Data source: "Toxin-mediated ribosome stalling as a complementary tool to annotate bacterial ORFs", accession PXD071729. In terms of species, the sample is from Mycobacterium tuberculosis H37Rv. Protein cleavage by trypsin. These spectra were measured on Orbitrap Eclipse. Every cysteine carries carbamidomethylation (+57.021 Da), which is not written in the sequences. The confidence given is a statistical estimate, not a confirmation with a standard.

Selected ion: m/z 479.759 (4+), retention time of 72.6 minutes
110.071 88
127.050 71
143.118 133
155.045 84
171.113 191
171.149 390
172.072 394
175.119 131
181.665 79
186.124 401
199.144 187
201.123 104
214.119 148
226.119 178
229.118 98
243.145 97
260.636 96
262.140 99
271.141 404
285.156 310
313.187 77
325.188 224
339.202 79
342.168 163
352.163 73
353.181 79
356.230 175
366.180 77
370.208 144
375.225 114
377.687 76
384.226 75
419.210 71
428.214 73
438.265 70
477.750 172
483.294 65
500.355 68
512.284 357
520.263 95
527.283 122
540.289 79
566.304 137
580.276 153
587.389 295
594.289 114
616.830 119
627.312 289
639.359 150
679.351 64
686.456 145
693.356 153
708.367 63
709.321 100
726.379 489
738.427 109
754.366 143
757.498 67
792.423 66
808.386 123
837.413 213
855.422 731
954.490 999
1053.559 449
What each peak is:
m/z 175.119: y1 +R
m/z 540.289: y4 +HLD
m/z 639.359: y5 +V
m/z 738.427: y6 +V
m/z 566.304: y10++
m/z 616.830: y11++ +T
m/z 110.071: imm. H
Assignment: AGGTGLNLTAANHVVHLDR, 90%
Formula: C81H134N28O26 | Calculated mass: 1915.0024 Da | Bonds covered: 6 of 18 | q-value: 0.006 | Protein match: Probable helicase HelZ (helZ, I6YCF3) | Organism: Mycobacterium tuberculosis
Likely also present: LGNVVVEVDHLDK, charge 3, m/z 479.60; its peaks: b2 171.113, y2 262.140, b3 285.156, y3 375.225, b4 384.226, b5 483.294, y4 512.284, y5 627.312, y6 726.379, y7 855.422, y8 954.490, y9 1053.559